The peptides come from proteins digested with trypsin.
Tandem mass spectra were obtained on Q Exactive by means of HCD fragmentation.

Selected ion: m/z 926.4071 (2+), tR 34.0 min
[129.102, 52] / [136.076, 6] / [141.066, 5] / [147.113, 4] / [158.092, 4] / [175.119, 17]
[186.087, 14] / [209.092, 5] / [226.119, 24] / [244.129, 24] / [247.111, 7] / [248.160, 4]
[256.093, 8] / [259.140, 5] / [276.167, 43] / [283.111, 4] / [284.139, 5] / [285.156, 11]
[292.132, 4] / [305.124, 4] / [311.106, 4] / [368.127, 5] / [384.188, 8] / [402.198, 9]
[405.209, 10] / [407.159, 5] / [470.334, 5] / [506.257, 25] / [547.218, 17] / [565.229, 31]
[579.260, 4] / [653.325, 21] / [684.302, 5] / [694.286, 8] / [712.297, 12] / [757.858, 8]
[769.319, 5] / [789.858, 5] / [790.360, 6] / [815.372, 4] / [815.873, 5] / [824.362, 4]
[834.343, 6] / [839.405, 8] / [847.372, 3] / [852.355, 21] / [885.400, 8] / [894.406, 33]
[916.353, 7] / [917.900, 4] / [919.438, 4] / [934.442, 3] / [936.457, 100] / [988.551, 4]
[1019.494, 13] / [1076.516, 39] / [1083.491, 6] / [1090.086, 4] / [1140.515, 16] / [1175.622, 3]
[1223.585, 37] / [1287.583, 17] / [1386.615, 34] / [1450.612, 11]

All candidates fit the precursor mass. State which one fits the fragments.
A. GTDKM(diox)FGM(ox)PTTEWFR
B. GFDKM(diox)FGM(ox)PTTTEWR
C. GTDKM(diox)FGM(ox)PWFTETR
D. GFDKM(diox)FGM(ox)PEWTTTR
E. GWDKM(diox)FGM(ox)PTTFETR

Choice C (GTDKM(diox)FGM(ox)PWFTETR). Count the b and y ions that match: 14 for A, 2 for B, 18 for C, 3 for D and 4 for E.

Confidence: high
Explained peaks: [(175.119, "y1"), (276.167, "y2"), (405.209, "y3"), (506.257, "y4"), (653.325, "y5"), (839.405, "y6"), (936.457, "y7"), (1083.491, "y8"), (1140.515, "y9"), (1287.583, "y10"), (1450.612, "y11"), (789.858, "y12^2"), (847.372, "y13^2"), (402.198, "b4"), (565.229, "b5"), (712.297, "b6"), (769.319, "b7"), (916.353, "b8"), (158.092, "y1-NH3"), (259.140, "y2-NH3"), (919.438, "y7-NH3"), (1019.494, "y8-CH4SO"), (1076.516, "y9-CH4SO"), (1223.585, "y10-CH4SO"), (1386.615, "y11-CH4SO"), (757.858, "y12-CH4SO^2"), (815.372, "y13-CH4SO^2"), (141.066, "b2-H2O"), (256.093, "b3-H2O"), (384.188, "b4-H2O"), (547.218, "b5-H2O"), (694.286, "b6-H2O"), (852.355, "b8-CH4SO"), (684.302, "a6"), (894.406, "prec-CH4SO^2"), (917.900, "prec-NH3^2"), (244.129, "internal-DK"), (283.111, "internal-M(diox)F-CO"), (284.139, "internal-PW"), (292.132, "internal-KM(diox)"), (311.106, "internal-M(diox)F"), (368.127, "internal-M(diox)FG"), (407.159, "internal-DKM(diox)"), (790.360, "y12^2 iso1"), (815.873, "y13-CH4SO^2 iso1")]